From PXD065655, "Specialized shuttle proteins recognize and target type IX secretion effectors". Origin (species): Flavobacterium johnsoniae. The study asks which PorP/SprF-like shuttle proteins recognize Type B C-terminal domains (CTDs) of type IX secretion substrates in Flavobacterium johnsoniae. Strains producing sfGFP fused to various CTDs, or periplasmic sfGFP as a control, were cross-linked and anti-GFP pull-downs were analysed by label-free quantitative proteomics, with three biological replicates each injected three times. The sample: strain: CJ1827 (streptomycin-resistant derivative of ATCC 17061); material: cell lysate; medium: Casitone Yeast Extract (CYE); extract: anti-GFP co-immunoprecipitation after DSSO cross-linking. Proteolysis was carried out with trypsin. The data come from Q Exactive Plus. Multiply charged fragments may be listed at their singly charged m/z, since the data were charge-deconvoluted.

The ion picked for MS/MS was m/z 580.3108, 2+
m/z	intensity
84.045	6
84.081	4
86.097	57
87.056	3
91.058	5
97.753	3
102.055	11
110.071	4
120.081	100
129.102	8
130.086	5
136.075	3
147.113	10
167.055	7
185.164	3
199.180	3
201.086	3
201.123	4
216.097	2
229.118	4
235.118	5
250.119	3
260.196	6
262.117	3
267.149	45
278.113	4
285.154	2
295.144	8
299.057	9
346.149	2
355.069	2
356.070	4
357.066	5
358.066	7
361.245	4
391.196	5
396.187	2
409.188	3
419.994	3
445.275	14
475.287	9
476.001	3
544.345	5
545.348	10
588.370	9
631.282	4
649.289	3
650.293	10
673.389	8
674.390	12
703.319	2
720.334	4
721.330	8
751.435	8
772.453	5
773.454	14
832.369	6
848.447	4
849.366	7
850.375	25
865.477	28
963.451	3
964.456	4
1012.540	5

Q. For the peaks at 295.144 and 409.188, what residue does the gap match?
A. Gap: 114.044 | Match: asparagine (N) | Residue mass: 114.043

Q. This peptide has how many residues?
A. Residue count: 9.

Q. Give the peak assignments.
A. Imm-K-17 = 84.081, Imm-L/I = 86.097, Imm-N = 87.056, Imm-F = 120.081, y1-18 = 129.102, y1-17 = 130.086, Imm-Y = 136.075, y1 = 147.113, int(NT) = 216.097, int(NY-28) = 250.119, y2 = 260.196, int(FN) = 262.117, a2 = 267.149, int(NY) = 278.113, b2 = 295.144, y3 = 361.245, int(NYL) = 391.196, b3 = 409.188, y4 = 475.287, y5 = 588.370, y6 = 751.435, y7-17 = 848.447, y7 = 865.477, y8 = 1012.540

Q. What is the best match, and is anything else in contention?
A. {"FFNYLNTLK": "near certain, 99%"}

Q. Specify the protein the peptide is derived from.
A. Thioredoxin-related protein (SAMN05444388_11575, A0A1M5V0N9), residues 156 to 164.